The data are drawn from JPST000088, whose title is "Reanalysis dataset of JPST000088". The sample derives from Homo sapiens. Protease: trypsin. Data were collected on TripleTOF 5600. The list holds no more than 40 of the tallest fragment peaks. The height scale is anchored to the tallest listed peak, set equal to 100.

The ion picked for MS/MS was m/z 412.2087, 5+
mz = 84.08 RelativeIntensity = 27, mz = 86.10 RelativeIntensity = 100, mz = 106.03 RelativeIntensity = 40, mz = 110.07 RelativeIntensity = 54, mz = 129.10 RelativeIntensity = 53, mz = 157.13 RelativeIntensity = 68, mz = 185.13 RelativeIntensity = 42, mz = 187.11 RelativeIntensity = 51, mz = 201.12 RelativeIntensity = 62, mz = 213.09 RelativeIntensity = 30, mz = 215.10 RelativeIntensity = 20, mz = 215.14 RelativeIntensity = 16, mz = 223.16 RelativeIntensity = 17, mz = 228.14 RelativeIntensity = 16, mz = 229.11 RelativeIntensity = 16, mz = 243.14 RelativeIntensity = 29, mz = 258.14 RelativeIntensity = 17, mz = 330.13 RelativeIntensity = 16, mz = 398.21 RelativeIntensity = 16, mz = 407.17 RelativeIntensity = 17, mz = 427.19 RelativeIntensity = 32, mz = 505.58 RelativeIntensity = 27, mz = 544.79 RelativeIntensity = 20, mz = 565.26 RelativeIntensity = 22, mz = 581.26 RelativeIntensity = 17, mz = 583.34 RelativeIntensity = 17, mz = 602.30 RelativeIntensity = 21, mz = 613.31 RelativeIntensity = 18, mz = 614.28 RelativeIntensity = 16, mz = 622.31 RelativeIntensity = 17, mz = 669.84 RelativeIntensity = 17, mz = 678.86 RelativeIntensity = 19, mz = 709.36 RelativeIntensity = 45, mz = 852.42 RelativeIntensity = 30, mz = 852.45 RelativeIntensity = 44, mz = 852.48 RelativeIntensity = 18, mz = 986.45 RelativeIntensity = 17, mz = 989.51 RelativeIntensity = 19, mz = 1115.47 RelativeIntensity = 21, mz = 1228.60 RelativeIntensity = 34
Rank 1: VDINTPDVDVHGPDWHLK
Match confidence: 99%
Modified residues: none; Chemical formula: C92H137N25O29; Intensity explained: 46%; Cleavages seen: 9 of 17; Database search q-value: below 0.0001; From protein: Neuroblast differentiation-associated protein AHNAK (AHNAK, Q09666); Taxon: Homo sapiens
Marked peaks: 84.08 imm. K-NH3; 86.10 imm. L/I; 110.07 imm. H; 129.10 y1-H2O; 187.11 a2; 215.10 b2; 398.21 y6++; 407.17 internal HGPD; 505.58 y13+++; 544.79 y9++; 583.34 y4; 602.30 y10++; 622.31 b6-H2O; 709.36 y12++; 852.45 y7; 989.51 y8